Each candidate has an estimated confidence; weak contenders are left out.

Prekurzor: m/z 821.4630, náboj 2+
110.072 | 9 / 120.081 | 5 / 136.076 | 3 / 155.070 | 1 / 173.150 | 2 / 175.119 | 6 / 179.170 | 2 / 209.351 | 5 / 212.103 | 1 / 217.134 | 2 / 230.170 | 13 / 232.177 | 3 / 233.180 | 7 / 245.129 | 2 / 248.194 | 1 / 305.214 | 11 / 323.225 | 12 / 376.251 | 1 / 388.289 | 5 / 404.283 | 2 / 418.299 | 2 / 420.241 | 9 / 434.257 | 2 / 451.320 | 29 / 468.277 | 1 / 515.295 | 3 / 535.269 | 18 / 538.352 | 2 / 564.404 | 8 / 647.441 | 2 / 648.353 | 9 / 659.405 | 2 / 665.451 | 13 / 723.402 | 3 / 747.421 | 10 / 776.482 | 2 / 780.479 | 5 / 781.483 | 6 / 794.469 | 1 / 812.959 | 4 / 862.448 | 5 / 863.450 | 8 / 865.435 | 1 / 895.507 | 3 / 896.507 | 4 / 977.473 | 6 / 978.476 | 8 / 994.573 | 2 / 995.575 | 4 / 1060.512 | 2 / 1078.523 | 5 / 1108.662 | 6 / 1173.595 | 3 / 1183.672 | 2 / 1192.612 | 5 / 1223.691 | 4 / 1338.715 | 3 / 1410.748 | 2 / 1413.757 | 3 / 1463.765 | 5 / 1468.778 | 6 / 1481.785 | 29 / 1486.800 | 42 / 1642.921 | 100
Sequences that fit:
#1 (+304.21)-DDIVDDTLK(+304.21) | 99%
Molecular formula: C59[13C]14H122N12[15N]4O25 | Precursor mass error: -0.2 ppm | Explained intensity: 29% | Cleavages seen: 8 of 8 | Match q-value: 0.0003 | Species: Python bivittatus | Precursor neutral mass: 1640.911 Da | Stretches of unproven order: none
Peak annotations:
mz,ion
305.214,whole tag
420.241,b1
451.320,y1
535.269,b2
564.404,y2
647.441,y3-H2O
648.353,b3
665.451,y3
747.421,b4
780.479,y4
862.448,b5
895.507,y5
977.473,b6
994.573,y6
1060.512,b7-H2O
1078.523,b7
1173.595,b8-H2O

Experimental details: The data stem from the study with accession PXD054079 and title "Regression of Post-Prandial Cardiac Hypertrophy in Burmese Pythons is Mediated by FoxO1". Species of origin: Python bivittatus. Sample conditions: material: heart ventricle tissue; mixed: pooled feeding timepoints (TMT multiplex). Proteolysis: trypsin. Acquisition was done on Q Exactive HF-X. Fragment m/z values are singly charged equivalents where a charge could be assigned, and as recorded otherwise.